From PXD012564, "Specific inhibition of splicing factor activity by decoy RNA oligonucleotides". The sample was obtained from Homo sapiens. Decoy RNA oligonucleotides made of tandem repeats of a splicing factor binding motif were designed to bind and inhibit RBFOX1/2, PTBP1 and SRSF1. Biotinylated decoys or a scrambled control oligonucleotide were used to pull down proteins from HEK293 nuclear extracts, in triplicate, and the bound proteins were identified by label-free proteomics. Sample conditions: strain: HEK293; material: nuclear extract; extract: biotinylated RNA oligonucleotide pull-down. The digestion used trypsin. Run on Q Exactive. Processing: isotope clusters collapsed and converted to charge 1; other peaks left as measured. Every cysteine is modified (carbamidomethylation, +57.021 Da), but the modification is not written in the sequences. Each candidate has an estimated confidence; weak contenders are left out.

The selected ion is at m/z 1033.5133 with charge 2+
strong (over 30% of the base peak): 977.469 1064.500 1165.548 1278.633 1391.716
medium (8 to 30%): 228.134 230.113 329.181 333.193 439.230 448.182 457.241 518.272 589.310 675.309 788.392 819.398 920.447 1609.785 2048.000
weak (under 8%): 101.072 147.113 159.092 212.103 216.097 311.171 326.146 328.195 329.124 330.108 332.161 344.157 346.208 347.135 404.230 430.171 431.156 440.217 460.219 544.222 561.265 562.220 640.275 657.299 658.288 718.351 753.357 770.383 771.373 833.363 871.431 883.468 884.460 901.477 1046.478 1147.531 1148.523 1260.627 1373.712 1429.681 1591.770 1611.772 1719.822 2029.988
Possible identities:
1) INTQW[Dioxidation]LLTSGTTEANAWK	0.90
Molecular formula: C91H140N24O31 | Monoisotopic mass: 2065.0116 Da | Precursor error: +0.2 ppm | Matched intensity: 91% | Bonds covered: 16 of 17 | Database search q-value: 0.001 | Taxon: Streptomyces avidinii | Measured neutral mass: 2065.012 Da | Residues whose order the peaks leave open: I1-N2
Fragment annotation: Imm-Q = 101.072, y1 = 147.113, Imm-W = 159.092, internal TQ-H2O = 212.103, internal NT = 216.097, b2 = 228.134, internal TQ = 230.113, b3-H2O = 311.171, internal NTQ-H2O = 326.146, b3 = 329.181, internal W[Dioxidation]L = 332.161, y2 = 333.193, internal NTQ = 344.157, internal QW[Dioxidation] = 347.135, y3 = 404.230, internal TQW[Dioxidation]-H2O = 430.171, b4-H2O = 439.230, b4-NH3 = 440.217, internal TQW[Dioxidation] = 448.182, b4 = 457.241, internal QW[Dioxidation]L = 460.219, y4 = 518.272, internal TQW[Dioxidation]L = 561.265, y5 = 589.310, b5-H2O = 657.299, b5-NH3 = 658.288, b5 = 675.309, y6 = 718.351, b6-H2O = 770.383, b6-NH3 = 771.373, b6 = 788.392, y7 = 819.398, b7-H2O = 883.468, b7-NH3 = 884.460, b7 = 901.477, y8 = 920.447, y9 = 977.469, y10 = 1064.500, y11-H2O = 1147.531, y11-NH3 = 1148.523, y11 = 1165.548, y12-H2O = 1260.627, y12 = 1278.633, y13-H2O = 1373.712, y13 = 1391.716, y14-H2O = 1591.770, y14 = 1609.785, y15-H2O = 1719.822